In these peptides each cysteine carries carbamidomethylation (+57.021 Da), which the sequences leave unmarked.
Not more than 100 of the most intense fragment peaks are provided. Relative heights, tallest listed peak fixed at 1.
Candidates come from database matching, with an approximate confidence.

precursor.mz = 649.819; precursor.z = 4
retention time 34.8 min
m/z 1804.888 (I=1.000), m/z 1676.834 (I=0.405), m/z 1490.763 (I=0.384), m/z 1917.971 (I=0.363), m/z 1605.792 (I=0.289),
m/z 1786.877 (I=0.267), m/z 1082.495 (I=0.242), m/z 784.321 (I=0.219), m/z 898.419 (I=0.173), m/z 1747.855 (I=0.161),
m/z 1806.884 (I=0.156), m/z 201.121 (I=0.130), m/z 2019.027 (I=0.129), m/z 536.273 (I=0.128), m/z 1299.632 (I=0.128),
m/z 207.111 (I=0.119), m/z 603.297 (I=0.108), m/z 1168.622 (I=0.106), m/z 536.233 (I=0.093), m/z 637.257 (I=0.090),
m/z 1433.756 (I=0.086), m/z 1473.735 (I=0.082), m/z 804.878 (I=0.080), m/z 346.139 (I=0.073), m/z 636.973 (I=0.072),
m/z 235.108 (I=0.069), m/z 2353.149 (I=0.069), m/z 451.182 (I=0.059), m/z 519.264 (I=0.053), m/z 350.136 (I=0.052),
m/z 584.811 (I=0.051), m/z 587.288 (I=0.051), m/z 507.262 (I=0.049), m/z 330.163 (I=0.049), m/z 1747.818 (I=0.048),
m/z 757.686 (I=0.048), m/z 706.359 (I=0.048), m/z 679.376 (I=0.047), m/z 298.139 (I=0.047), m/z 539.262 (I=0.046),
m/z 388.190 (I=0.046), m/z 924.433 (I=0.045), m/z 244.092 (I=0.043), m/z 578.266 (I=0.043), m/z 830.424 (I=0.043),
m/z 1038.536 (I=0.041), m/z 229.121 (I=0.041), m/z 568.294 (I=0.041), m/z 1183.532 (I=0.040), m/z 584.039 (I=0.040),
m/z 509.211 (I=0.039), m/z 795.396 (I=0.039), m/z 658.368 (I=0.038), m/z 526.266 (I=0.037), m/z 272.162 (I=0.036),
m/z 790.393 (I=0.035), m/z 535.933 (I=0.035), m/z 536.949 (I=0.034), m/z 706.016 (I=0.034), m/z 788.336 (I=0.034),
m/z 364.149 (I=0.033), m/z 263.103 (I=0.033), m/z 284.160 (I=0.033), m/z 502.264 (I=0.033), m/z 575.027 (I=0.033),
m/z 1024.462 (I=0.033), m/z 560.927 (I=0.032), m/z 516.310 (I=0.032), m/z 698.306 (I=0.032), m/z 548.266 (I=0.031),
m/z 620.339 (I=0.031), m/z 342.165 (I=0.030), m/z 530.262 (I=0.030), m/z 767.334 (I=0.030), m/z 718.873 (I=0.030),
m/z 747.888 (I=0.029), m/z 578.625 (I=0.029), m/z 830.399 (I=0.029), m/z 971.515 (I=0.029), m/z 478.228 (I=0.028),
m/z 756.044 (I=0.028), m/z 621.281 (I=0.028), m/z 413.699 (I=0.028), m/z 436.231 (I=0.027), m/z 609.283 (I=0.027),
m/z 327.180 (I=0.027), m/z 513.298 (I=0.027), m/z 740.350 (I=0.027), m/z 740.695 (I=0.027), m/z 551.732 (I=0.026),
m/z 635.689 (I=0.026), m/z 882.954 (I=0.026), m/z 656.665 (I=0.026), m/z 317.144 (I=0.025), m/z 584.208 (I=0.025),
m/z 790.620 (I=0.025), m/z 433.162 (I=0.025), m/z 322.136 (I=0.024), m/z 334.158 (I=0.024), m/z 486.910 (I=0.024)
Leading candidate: DLSFDTIGAAN[Deamidated]GHGALPHYRPTER
Posterior probability: 98%
Other candidates: nothing close
PTMs: deamidation on N11
Formula: C113H170N34O37
Calculated monoisotopic mass: 2595.2466 Da
Share of listed intensity explained: 55%
Cleavages seen: 13 of 23
Protein: Xaa-pro aminopeptidase (CCNA_01593, A0A0H3C8H0)
Organism: Caulobacter vibrioides
Measured neutral mass: 2595.247 Da
Peak assignments: 201.12 a2 | 207.11 internal SF-CO | 229.12 b2 | 235.11 internal SF | 244.09 internal AN[Deamidated]G | 263.10 internal FD | 272.16 internal TIG | 298.14 b3-H2O | 346.14 internal FDT-H2O | 350.14 internal SFD | 364.15 internal FDT | 388.19 y3-NH3 | 451.18 internal SFDT | 502.26 y4 | 519.26 y8-H2O²⁺ | 535.93 y14³⁺ | 584.81 y9²⁺ | 620.34 y10²⁺ | 658.37 y5 | 830.40 y15-NH3²⁺ | 1168.62 y9 | 1433.76 y12 | 1473.74 y13-NH3 | 1490.76 y13 | 1605.79 y14 | 1676.83 y15 | 1747.86 y16 | 1786.88 y17-H2O | 1804.89 y17 | 1917.97 y18 | 2019.03 y19

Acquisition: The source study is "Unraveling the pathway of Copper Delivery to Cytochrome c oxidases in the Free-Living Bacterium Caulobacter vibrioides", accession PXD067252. Sample origin: Caulobacter vibrioides NA1000. The enzyme used for digestion was trypsin. Spectrometer: timsTOF Pro.